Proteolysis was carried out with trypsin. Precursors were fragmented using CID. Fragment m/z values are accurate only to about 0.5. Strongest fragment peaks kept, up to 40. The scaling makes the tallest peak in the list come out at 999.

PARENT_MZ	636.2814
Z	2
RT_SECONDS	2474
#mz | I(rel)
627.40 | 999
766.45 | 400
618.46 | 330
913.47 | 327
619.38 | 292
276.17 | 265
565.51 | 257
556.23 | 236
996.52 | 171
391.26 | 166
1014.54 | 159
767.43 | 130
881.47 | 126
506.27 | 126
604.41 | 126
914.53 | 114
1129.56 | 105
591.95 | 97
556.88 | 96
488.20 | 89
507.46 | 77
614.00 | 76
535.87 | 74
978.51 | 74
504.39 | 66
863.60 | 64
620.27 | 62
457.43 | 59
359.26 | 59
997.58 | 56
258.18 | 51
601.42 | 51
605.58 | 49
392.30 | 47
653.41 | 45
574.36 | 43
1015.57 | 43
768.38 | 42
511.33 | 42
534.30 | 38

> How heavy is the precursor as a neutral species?
1270.548 Da, found by subtracting 1.00728 from the m/z and multiplying the difference by 2.

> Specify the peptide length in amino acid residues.
11 residues in total.

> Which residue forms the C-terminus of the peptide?
R = arginine.

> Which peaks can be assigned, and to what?
276.17 y2; 391.26 y3; 504.39 y4; 619.38 y5; 766.45 y6; 913.47 y7; 457.43 y7 2+; 1014.54 y8; 1129.56 y9; 565.51 y9 2+; 359.26 b4; 506.27 b5; 653.41 b6; 768.38 b7; 881.47 b8; 601.42 y5-H2O; 591.95 y10-H2O 2+; 488.20 b5-H2O; 978.51 b9-H2O; 996.52 b9 or y8-H2O; 627.40 precursor-H2O 2+; 392.30 y3 13C; 620.27 y5 13C; 767.43 y6 13C; 914.53 y7 13C; 1015.57 y8 13C

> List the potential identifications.
AADTFM(+15.99)DLDTR
How sure: 99%

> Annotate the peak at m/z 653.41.
Ion: b6. m/z: 653.41. Corresponds to the first 6 residues (AADTFM), charge 1+.

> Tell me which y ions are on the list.
y2, y3, y4, y5, y6, y7, y8 and y9.

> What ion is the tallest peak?
The ion precursor-H2O 2+ accounts for m/z 627.40: the whole peptide after loss of water.